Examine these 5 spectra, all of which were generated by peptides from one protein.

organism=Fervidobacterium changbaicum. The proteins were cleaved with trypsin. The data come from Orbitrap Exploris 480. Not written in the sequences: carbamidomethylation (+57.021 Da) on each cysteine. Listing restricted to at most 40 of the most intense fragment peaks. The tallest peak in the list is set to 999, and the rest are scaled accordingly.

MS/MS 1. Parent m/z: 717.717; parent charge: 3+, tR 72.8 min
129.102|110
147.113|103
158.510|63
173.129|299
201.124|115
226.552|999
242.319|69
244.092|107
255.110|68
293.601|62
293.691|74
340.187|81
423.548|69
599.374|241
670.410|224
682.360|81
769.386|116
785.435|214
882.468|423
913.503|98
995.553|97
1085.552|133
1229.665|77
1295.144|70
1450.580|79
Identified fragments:
ion	m/z
y1	147.113
y5	599.374
y6	670.410
y7	785.435
y9	913.503
y11	1085.552
b2	201.124
b7	769.386
b8	882.468
b9	995.553
y1-H2O	129.102
a2	173.129
internal AGD	244.092
internal PEL	340.187
Proposed sequence: SLGYKGYILAGDGADAPELIK
ID confidence: confident

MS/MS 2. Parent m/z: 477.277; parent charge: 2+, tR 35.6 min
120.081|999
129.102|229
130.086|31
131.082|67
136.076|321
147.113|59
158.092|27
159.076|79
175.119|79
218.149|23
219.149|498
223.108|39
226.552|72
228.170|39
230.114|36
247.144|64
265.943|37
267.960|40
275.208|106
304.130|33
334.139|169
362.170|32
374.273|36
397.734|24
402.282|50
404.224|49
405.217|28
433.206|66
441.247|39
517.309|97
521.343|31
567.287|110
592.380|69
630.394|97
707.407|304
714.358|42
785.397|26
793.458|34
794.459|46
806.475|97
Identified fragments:
ion	m/z
y1	147.113
y2	275.208
y3	374.273
y4	521.343
y5	592.380
y6	707.407
y7	806.475
b2	247.144
b3	362.170
b4	433.206
b7 2+	404.224
y1-H2O	129.102
y1-NH3	130.086
a2	219.149
internal VK	228.170
internal DAF	334.139
F immonium	120.081
Proposed sequence: FVDAFVKK
ID confidence: confident

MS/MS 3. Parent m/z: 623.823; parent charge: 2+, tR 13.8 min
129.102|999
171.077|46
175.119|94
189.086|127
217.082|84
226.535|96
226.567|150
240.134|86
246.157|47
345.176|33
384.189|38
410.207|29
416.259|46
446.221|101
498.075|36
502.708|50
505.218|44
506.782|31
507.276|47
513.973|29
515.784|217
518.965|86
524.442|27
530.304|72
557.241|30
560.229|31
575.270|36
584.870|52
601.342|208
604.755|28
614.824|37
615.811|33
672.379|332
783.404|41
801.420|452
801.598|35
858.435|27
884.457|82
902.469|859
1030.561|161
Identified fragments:
ion	m/z
y1	175.119
y2	246.157
y4	416.259
y5	530.304
y6	601.342
y7	672.379
y8	801.420
y9	902.469
y10	1030.561
y10 2+	515.784
b2	217.082
b3	345.176
b4	446.221
b5	575.270
y8-H2O	783.404
y9-H2O	884.457
y10-H2O 2+	506.782
y10-NH3 2+	507.276
a2	189.086
prec-H2O 2+	614.824
Proposed sequence: SEKTEAANGIAR
ID confidence: confident

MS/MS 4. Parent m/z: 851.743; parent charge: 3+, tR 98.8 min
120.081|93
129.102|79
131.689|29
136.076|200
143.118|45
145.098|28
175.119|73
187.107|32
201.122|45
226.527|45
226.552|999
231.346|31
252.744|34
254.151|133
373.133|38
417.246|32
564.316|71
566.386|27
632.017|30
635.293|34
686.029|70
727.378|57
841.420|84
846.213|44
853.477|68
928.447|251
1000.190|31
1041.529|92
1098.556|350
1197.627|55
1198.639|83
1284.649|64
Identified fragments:
ion	m/z
y1	175.119
y3	417.246
y4	564.316
y5	727.378
y6	841.420
y7	928.447
y8	1041.529
y9	1098.556
y10	1197.627
y11	1284.649
b3-H2O	254.151
a2	145.098
internal SV	187.107
internal TV	201.122
internal EQD	373.133
F immonium	120.081
Y immonium	136.076
Proposed sequence: ATVFTDVEQDYSVGLSNYFIER
ID confidence: confident

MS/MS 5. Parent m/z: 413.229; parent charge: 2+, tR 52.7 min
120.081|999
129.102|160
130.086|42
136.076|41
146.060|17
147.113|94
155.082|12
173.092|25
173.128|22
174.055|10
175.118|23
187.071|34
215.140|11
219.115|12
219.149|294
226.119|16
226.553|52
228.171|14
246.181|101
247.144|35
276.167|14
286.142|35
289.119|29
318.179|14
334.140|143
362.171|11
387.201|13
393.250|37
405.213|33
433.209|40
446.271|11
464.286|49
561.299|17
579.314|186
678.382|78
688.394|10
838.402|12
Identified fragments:
ion	m/z
y1	147.113
y2	246.181
y3	393.250
y4	464.286
y5	579.314
y6	678.382
b2	247.144
b3	362.171
b4	433.209
y1-H2O	129.102
y1-NH3	130.086
y2-H2O	228.171
y5-H2O	561.299
a2	219.149
a4	405.213
internal DA	187.071
internal AF	219.115
internal VDA	286.142
internal AFV	318.179
internal DAF	334.140
F immonium	120.081
Proposed sequence: FVDAFVK
ID confidence: confident

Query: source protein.
Branched-chain amino acid ABC transporter substrate-binding protein (CBS1_05025, A0ABX5QS27).

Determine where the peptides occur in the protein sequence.
SEKTEAANGIAR (70-81), ATVFTDVEQDYSVGLSNYFIER (158-179), SLGYKGYILAGDGADAPELIK (232-252), FVDAFVK (280-286), FVDAFVKK (280-287).

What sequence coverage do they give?
They cover 17% of the protein, 63 of its 372 residues.